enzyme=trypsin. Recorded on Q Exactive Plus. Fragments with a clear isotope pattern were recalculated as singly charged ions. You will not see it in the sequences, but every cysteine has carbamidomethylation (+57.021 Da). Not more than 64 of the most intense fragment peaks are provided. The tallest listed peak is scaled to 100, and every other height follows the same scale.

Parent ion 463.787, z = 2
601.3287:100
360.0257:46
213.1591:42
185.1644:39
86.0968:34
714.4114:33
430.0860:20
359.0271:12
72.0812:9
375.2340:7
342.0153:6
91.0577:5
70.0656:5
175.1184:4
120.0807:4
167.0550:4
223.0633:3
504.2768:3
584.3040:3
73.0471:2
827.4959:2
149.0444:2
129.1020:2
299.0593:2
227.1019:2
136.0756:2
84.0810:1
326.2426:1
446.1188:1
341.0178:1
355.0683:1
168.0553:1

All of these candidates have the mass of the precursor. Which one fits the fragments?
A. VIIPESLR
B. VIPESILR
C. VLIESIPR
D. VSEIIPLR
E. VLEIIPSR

Answer: A
b and y ions matched: 8 for A, 4 for B, 6 for C, 2 for D and 4 for E.

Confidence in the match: almost certain
Ions assigned: 601.3287 = y5, 213.1591 = b2, 185.1644 = a2, 86.0968 = imm. L/I, 714.4114 = y6, 72.0812 = imm. V, 375.2340 = y3, 70.0656 = imm. P, 175.1184 = y1, 504.2768 = y4, 584.3040 = y5-NH3, 827.4959 = y7, 227.1019 = internal PE, 326.2426 = b3